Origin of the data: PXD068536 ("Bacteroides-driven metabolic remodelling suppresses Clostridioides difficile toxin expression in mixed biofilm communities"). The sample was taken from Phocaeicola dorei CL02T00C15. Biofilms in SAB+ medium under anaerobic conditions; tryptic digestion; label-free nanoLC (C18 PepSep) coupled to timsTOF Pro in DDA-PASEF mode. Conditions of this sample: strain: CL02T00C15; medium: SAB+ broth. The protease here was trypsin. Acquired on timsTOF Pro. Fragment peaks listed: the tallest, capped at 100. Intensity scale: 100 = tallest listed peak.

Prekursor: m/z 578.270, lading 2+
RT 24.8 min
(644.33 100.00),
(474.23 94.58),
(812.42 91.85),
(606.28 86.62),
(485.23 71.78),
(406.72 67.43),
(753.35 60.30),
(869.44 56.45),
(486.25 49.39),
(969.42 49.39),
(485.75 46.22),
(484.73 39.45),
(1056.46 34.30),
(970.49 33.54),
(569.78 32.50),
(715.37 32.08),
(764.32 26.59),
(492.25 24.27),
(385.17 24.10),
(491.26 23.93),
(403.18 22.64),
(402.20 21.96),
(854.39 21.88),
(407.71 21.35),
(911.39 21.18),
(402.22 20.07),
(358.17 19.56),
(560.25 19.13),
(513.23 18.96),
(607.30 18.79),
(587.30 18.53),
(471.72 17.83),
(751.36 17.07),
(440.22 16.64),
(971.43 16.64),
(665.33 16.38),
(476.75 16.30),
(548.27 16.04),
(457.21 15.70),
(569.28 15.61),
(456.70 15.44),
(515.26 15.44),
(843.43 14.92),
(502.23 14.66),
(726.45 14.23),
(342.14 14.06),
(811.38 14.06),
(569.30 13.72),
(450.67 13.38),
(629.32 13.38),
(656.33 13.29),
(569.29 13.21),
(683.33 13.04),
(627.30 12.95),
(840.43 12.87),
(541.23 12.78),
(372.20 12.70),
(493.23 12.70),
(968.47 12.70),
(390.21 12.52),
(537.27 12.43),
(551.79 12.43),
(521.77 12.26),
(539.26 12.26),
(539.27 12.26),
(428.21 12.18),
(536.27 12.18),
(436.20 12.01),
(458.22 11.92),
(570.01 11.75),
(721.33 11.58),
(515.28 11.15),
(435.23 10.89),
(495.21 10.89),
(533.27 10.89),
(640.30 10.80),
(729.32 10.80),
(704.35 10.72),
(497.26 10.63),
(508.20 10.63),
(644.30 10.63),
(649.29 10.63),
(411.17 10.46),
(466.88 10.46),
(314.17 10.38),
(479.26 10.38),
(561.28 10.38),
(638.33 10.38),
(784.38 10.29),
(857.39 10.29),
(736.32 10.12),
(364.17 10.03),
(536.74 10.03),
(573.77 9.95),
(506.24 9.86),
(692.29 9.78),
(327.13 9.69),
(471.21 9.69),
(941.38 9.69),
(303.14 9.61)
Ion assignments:
ion	m/z
y3	390.21
y4	491.26
y5	606.28
y6	753.35
y7	854.39
y8	969.42
y9	1056.46
b4	403.18
y3-H2O	372.20
y4-NH3	474.23
y6-NH3	736.32
b4-H2O	385.17
Suggested sequence: VSDTFDTTNR (confident)
Elemental formula: C47H74N14O20
Theoretical neutral mass: 1154.5204 Da
Precursor neutral mass: 1154.525 Da
Residues the ladder does not order: T8-R10